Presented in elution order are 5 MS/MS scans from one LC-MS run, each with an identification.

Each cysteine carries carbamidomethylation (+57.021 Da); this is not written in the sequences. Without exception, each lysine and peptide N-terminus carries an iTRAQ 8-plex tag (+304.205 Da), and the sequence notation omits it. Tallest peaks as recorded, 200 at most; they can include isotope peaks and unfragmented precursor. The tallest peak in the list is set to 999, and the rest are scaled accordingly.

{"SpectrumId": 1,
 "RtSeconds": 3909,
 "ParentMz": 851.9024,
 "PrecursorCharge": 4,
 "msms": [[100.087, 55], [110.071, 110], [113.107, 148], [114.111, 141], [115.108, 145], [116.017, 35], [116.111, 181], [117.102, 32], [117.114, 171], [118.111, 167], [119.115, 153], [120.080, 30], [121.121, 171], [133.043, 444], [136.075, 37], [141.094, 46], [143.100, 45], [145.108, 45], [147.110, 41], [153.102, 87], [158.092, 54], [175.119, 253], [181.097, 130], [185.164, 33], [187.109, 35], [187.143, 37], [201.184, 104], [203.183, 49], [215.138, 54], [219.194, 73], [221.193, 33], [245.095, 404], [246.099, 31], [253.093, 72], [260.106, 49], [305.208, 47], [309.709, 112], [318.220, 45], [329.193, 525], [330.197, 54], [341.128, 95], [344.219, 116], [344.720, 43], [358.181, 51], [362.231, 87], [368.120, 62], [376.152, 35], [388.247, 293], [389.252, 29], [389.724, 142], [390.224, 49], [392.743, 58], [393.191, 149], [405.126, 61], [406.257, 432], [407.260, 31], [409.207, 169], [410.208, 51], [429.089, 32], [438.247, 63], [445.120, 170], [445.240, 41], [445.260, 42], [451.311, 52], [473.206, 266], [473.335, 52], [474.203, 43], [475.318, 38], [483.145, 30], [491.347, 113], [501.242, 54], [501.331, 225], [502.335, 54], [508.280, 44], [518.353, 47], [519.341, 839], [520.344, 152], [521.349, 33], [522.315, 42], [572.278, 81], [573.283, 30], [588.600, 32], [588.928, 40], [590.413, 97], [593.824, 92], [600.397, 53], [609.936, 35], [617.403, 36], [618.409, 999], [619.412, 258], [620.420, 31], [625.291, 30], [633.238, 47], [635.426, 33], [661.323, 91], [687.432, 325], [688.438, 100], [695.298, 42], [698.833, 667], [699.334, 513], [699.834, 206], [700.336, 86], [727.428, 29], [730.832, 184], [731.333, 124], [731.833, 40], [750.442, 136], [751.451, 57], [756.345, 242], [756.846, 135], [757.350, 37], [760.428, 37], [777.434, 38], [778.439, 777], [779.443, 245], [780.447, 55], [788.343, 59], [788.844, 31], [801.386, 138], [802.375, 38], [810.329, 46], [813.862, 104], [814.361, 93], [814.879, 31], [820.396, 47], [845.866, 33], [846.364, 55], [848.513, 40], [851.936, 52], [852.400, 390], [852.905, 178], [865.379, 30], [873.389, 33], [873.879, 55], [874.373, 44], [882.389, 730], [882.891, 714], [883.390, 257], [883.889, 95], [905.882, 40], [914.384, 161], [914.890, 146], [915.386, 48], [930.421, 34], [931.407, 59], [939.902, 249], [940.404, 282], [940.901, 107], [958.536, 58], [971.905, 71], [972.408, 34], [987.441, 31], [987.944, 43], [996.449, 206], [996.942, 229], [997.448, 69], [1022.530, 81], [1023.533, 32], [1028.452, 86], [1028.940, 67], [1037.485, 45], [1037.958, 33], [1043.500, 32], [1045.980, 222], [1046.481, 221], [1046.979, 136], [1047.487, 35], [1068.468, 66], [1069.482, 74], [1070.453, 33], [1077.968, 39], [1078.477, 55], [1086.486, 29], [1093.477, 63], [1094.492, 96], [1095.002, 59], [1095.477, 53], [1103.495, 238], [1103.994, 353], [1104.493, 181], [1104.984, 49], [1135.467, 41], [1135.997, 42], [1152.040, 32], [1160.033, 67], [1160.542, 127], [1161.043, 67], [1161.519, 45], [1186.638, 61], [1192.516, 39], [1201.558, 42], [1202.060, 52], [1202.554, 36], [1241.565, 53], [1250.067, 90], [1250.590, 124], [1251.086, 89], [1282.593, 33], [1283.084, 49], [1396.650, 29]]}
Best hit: TIVCPM(ox)IDVIDHDDFRYETQAGDAM(ox)R 99%
Backbone bonds with an ion: 16 of 25
Matched peaks:
Imm-H: 110.071
reporter: 113.107
reporter: 114.111
reporter: 115.108
reporter: 116.111
reporter: 117.102
reporter: 117.114
reporter: 118.111
reporter: 119.115
reporter: 121.121
Imm-C(cam): 133.043
Imm-Y: 136.075
y1-NH3: 158.092
y1: 175.119
cleaved tag: 305.208
y3-CH4SO: 329.193
y3-CH4SO 13C: 330.197
int(PM(ox)I): 358.181
int(DHD): 368.120
int(M(ox)ID): 376.152
y3: 393.191
int(CPM(ox)): 405.126
b1: 406.257
b1 13C: 407.260
int(PM(ox)ID): 473.206
int(PM(ox)ID) 13C: 474.203
int(DHDD): 483.145
a2: 491.347
y5-CH4SO: 501.242
b2-H2O: 501.331
b2-H2O 13C: 502.335
b2: 519.341
b2 13C: 520.344
b2 13C2: 521.349
y6-CH4SO: 572.278
y6-CH4SO 13C: 573.283
a3: 590.413
b3-H2O: 600.397
y15^3: 609.936
b3: 618.409
b3 13C: 619.412
b3 13C2: 620.420
y12-CH4SO^2: 698.833
y12-CH4SO^2 13C: 699.334
y12-CH4SO^2 13C2: 699.834
y7-CH4SO: 700.336
y12^2: 730.832
y12^2 13C: 731.333
y12^2 13C2: 731.833
a4: 750.442
a4 13C: 751.451
y13-CH4SO^2: 756.345
y13-CH4SO^2 13C: 756.846
y13-CH4SO^2 13C2: 757.350
b4-H2O: 760.428
b4: 778.439
b4 13C: 779.443
b4 13C2: 780.447
y13^2: 788.343
y13^2 13C: 788.844
y8-CH4SO: 801.386
y14-CH4SO^2: 813.862
y14-CH4SO^2 13C: 814.361
y14^2: 845.866
y14^2 13C: 846.364
y8: 865.379
y15-CH4SO^2: 882.389
y15-CH4SO^2 13C: 882.891
y15-CH4SO^2 13C2: 883.390
y15-CH4SO^2 13C3: 883.889
y15-NH3^2: 905.882
y15^2: 914.384
y15^2 13C: 914.890
y15^2 13C2: 915.386
y9-CH4SO: 930.421
y16-CH4SO^2: 939.902
y16-CH4SO^2 13C: 940.404
y16-CH4SO^2 13C2: 940.901
b6-CH4SO: 958.536
y16^2: 971.905
y16^2 13C: 972.408
y17-CH4SO^2: 996.449
y17-CH4SO^2 13C: 996.942
y17-CH4SO^2 13C2: 997.448
b6: 1022.530
b6 13C: 1023.533
y17^2: 1028.452
y17^2 13C: 1028.940
b15-H2O^2: 1037.485
y18-CH4SO^2: 1045.980
y18-CH4SO^2 13C: 1046.481
y18-CH4SO^2 13C2: 1046.979
y18-CH4SO^2 13C3: 1047.487
y18-NH3^2: 1069.482
y18^2: 1077.968
y18^2 13C: 1078.477
y10-CH4SO: 1093.477
y19-CH4SO^2: 1103.495
y19-CH4SO^2 13C: 1103.994
y19-CH4SO^2 13C2: 1104.493
y19-CH4SO^2 13C3: 1104.984
y19^2: 1135.467
b8-CH4SO: 1186.638
y12-CH4SO: 1396.650

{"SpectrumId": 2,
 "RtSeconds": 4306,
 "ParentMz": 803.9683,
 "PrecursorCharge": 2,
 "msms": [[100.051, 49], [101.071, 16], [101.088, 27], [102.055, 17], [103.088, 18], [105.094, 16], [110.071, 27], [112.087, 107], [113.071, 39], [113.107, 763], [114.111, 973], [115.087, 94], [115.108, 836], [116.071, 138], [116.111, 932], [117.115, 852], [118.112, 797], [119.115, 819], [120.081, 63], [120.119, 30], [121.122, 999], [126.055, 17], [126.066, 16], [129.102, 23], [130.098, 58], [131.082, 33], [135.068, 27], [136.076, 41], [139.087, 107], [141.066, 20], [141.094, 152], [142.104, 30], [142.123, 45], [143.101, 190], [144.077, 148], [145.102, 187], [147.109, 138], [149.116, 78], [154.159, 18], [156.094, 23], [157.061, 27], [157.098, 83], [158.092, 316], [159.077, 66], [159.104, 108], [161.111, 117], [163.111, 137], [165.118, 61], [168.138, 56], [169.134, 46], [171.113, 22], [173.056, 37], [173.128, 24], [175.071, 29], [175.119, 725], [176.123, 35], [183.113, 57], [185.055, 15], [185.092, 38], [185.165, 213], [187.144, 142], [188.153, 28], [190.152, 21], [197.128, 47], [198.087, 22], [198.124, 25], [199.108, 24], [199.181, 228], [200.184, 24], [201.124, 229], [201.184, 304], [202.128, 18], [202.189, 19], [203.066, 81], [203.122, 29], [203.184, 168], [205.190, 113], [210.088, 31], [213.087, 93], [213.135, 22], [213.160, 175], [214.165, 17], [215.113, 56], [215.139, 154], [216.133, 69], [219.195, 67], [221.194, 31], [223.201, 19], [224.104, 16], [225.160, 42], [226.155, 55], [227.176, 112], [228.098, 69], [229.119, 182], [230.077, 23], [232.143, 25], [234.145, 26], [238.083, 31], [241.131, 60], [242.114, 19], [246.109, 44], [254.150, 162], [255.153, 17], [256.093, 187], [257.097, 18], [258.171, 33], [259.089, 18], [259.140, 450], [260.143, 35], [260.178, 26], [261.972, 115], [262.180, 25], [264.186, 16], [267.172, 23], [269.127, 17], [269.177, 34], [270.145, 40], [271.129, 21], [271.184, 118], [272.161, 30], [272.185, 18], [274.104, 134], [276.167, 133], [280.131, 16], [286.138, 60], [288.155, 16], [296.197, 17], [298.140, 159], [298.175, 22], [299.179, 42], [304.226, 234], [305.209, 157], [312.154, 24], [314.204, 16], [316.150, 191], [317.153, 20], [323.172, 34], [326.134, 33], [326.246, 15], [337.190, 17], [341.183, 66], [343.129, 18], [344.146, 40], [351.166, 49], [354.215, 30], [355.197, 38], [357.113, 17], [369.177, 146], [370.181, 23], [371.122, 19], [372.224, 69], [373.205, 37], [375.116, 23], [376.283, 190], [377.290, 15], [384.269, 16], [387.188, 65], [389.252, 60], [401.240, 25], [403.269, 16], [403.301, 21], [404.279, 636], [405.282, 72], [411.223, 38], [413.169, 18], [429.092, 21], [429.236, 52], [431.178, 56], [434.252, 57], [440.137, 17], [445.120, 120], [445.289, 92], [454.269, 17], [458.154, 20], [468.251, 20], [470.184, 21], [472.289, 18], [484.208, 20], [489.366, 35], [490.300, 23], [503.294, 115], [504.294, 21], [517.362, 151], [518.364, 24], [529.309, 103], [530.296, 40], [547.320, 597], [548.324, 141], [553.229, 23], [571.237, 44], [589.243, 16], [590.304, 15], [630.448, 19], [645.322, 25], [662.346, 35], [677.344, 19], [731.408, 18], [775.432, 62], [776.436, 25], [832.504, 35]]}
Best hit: VIISDIDGTITR 99%
Backbone bonds with an ion: 10 of 11
Matched peaks:
Imm-R-NH3: 112.087
reporter: 113.107
reporter: 114.111
reporter: 115.108
reporter: 116.111
reporter: 117.115
reporter: 118.112
reporter: 119.115
reporter: 120.119
reporter: 121.122
y1-NH3: 158.092
y1: 175.119
y1 13C: 176.123
int(GTI-H2O): 254.150
int(GTI-H2O) 13C: 255.153
int(DGT-H2O): 256.093
int(DGT-H2O) 13C: 257.097
y2-NH3: 259.140
y2-NH3 13C: 260.143
int(GTI): 272.161
int(DGT): 274.104
y2: 276.167
int(IDG): 286.138
int(IIS-H2O): 296.197
int(ISD-H2O): 298.140
cleaved tag: 305.209
int(IIS): 314.204
int(ISD): 316.150
int(ISD) 13C: 317.153
int(DID): 344.146
y3-NH3: 372.224
int(GTIT): 373.205
a1: 376.283
a1 13C: 377.290
int(IDGT): 387.188
y3: 389.252
b1: 404.279
b1 13C: 405.282
int(IISD): 429.236
int(SDID): 431.178
y4-H2O: 472.289
a2: 489.366
y4: 490.300
b2: 517.362
b2 13C: 518.364
y5-H2O: 529.309
y5-NH3: 530.296
y5: 547.320
y5 13C: 548.324
b3: 630.448
y6-NH3: 645.322
y6: 662.346
y7: 775.432
y7 13C: 776.436
b5: 832.504

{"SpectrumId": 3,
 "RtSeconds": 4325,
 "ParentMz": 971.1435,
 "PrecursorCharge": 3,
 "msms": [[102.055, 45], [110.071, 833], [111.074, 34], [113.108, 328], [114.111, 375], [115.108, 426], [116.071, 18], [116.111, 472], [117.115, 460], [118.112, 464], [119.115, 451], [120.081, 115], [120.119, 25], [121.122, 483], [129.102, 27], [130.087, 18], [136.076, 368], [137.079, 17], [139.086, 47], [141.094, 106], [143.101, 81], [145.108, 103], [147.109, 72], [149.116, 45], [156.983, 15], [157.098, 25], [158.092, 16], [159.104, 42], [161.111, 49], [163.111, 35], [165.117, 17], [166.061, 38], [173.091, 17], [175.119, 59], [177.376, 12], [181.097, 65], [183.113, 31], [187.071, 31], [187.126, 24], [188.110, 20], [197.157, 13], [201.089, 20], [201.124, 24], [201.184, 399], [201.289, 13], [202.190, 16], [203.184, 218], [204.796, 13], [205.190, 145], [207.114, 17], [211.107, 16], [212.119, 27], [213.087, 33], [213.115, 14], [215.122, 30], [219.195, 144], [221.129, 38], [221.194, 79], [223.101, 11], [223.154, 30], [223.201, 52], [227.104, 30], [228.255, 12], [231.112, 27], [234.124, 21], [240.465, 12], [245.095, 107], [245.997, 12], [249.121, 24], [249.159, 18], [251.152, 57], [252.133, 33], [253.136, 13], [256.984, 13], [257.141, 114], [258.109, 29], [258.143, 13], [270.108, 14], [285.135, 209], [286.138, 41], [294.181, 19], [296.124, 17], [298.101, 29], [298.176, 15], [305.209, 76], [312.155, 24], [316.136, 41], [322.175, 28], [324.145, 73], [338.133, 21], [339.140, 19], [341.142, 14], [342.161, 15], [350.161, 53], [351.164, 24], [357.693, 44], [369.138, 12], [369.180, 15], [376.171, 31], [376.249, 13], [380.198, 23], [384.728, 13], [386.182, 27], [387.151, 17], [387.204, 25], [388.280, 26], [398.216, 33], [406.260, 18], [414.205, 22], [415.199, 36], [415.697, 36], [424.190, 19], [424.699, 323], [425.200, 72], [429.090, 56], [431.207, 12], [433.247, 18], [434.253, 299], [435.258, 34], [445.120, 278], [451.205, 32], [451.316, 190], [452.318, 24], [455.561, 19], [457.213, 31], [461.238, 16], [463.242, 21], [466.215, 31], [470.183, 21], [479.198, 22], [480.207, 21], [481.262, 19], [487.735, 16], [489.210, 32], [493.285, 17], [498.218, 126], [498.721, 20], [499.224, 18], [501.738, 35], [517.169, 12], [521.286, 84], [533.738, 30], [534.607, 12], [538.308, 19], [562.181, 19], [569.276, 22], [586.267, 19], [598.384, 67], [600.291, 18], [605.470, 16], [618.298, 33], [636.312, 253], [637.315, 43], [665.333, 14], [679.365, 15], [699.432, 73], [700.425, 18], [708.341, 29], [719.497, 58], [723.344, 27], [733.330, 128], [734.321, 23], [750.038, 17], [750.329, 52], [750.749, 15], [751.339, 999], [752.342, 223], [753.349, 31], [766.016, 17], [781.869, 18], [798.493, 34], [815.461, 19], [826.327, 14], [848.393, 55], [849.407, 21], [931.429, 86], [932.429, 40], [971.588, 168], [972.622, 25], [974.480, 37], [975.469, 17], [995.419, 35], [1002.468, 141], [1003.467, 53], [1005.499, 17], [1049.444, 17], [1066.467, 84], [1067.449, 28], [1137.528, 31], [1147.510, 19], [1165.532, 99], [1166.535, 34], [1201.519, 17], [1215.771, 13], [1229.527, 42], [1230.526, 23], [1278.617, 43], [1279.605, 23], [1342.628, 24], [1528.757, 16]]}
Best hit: ESDDPM(ox)AYIHFTAEGEVTFK 99%
Backbone bonds with an ion: 12 of 19
Matched peaks:
Imm-E: 102.055
Imm-H: 110.071
Imm-H 13C: 111.074
reporter: 113.108
reporter: 114.111
reporter: 115.108
reporter: 116.111
reporter: 117.115
reporter: 118.112
reporter: 119.115
reporter: 120.119
reporter: 121.122
Imm-Y: 136.076
Imm-Y 13C: 137.079
int(TA): 173.091
int(VT-H2O): 183.113
int(EG): 187.071
int(AE): 201.089
int(VT): 201.124
int(DP): 213.087
int(FT-CO): 221.129
int(IH-CO): 223.154
int(FT-H2O): 231.112
int(PM(ox)): 245.095
int(FT): 249.121
int(IH): 251.152
int(HF-CO): 257.141
int(AEG): 258.109
int(HF-CO) 13C: 258.143
int(HF): 285.135
int(GEV): 286.138
cleaved tag: 305.209
int(PM(ox)A): 316.136
int(HFT): 386.182
int(AEGE): 387.151
int(IHF): 398.216
a1: 406.260
b1: 434.253
b1 13C: 435.258
y1: 451.316
y1 13C: 452.318
int(HFTA): 457.213
int(PM(ox)AY): 479.198
a2: 493.285
b2: 521.286
y2: 598.384
b3-H2O: 618.298
b3: 636.312
b3 13C: 637.315
y3: 699.432
y3 13C: 700.425
a4: 723.344
b4-H2O: 733.330
b4-H2O 13C: 734.321
b4: 751.339
b4 13C: 752.342
b4 13C2: 753.349
y4: 798.493
b5: 848.393
b5 13C: 849.407
b6-CH4SO: 931.429
b6-CH4SO 13C: 932.429
b6: 995.419
b7-CH4SO: 1002.468
b7-CH4SO 13C: 1003.467
b7: 1066.467
b8-CH4SO: 1165.532
b8-CH4SO 13C: 1166.535
a8: 1201.519
b8: 1229.527
b8 13C: 1230.526
b9-CH4SO: 1278.617
b9-CH4SO 13C: 1279.605

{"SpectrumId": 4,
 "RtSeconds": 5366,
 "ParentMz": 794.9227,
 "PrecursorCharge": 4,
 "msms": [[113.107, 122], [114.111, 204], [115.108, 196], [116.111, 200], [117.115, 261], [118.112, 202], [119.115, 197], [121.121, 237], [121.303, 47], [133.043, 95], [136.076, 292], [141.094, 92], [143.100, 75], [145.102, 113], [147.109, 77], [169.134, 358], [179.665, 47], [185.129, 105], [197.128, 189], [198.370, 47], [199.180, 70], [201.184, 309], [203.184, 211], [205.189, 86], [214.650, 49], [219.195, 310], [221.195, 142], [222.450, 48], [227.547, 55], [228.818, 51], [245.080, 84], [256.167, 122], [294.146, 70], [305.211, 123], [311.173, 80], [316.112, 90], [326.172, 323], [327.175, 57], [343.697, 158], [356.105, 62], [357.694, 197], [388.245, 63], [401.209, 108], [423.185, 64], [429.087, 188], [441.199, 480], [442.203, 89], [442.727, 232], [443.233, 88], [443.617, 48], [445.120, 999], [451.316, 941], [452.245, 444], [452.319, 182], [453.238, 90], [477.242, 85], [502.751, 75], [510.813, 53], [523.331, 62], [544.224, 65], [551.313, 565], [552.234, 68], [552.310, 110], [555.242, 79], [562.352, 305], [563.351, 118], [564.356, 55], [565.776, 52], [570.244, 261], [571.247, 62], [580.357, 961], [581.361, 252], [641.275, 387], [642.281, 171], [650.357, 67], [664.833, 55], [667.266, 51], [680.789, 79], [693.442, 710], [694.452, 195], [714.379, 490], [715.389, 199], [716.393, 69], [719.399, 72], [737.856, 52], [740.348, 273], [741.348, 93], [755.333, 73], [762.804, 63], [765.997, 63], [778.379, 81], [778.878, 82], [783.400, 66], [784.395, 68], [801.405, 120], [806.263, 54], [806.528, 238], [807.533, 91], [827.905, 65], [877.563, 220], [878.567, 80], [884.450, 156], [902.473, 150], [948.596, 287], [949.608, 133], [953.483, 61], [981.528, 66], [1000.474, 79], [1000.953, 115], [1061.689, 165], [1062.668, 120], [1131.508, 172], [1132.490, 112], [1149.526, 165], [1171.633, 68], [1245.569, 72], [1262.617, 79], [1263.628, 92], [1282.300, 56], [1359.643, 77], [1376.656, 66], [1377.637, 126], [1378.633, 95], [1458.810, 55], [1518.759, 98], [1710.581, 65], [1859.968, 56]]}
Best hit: M(ox)VYSTCSLNPVEDEAVIAALLEK 99%
Backbone bonds with an ion: 15 of 22
Matched peaks:
reporter: 113.107
reporter: 114.111
reporter: 115.108
reporter: 116.111
reporter: 117.115
reporter: 118.112
reporter: 119.115
reporter: 121.121
Imm-C(cam): 133.043
Imm-Y: 136.076
int(PV-CO): 169.134
int(IA): 185.129
int(PV): 197.128
int(ED): 245.080
int(IAA): 256.167
cleaved tag: 305.211
int(NPV): 311.173
int(DEA): 316.112
int(PVE): 326.172
int(PVE) 13C: 327.175
int(PVED): 441.199
int(PVED) 13C: 442.203
y1: 451.316
b1: 452.245
y1 13C: 452.319
a2: 523.331
b2: 551.313
b2 13C: 552.310
y2-H2O: 562.352
y2-H2O 13C: 563.351
y2-H2O 13C2: 564.356
int(PVEDE): 570.244
int(PVEDE) 13C: 571.247
y2: 580.357
y2 13C: 581.361
int(PVEDEA): 641.275
int(PVEDEA) 13C: 642.281
y3: 693.442
y3 13C: 694.452
b3: 714.379
b3 13C: 715.389
b3 13C2: 716.393
b4-H2O: 783.400
b4: 801.405
y4: 806.528
y4 13C: 807.533
y5: 877.563
y5 13C: 878.567
b5-H2O: 884.450
b5: 902.473
y6: 948.596
y6 13C: 949.608
y7: 1061.689
b7-H2O: 1131.508
b7: 1149.526
b8: 1262.617
b8 13C: 1263.628
b9-NH3: 1359.643
b9: 1376.656
y11-NH3: 1458.810

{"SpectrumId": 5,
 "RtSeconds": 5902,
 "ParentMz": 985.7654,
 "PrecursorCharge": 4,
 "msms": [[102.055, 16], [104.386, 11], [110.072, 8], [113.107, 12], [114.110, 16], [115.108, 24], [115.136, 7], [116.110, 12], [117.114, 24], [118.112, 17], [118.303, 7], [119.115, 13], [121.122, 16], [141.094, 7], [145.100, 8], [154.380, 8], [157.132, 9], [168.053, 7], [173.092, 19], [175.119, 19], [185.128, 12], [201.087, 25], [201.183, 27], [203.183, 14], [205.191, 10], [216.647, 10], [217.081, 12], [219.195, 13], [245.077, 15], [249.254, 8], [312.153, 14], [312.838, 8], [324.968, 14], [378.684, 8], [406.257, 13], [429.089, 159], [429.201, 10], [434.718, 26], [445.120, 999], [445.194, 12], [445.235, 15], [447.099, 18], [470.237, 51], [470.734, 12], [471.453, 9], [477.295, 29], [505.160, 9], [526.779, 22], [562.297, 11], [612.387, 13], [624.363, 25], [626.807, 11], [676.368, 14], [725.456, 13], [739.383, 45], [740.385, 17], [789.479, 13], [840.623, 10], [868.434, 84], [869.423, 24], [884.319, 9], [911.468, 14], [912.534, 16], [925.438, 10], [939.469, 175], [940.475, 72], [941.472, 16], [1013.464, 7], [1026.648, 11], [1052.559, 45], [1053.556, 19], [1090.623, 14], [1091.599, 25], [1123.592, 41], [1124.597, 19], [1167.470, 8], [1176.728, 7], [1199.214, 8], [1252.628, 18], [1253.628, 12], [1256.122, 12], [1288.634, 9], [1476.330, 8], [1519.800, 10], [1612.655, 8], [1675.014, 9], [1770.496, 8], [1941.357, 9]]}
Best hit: TAFDEAIAELDTLNEDSYKDSTLIM(ox)QLLR 90%
Backbone bonds with an ion: 12 of 28
Matched peaks:
Imm-E: 102.055
reporter: 113.107
reporter: 114.110
reporter: 115.108
reporter: 116.110
reporter: 117.114
reporter: 118.112
reporter: 119.115
reporter: 121.122
y1: 175.119
b1: 406.257
int(DEAI): 429.201
b2: 477.295
y5-CH4SO: 612.387
b3: 624.363
y5: 676.368
y6-CH4SO: 725.456
b4: 739.383
b4 13C: 740.385
b5: 868.434
b5 13C: 869.423
a6: 911.468
b6: 939.469
b6 13C: 940.475
b6 13C2: 941.472
b7: 1052.559
b7 13C: 1053.556
y9: 1090.623
b8: 1123.592
b8 13C: 1124.597
b9: 1252.628
b9 13C: 1253.628

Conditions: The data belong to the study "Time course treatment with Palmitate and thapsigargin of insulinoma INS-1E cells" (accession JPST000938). Sample species: Rattus rattus. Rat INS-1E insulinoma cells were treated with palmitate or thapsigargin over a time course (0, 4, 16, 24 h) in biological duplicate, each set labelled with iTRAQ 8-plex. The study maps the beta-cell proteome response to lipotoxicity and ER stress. Sample conditions: material: INS-1E insulinoma cells; strain: INS-1E. The sample was digested using trypsin. Fragmentation was carried out by HCD, with LTQ Orbitrap Velos as the instrument.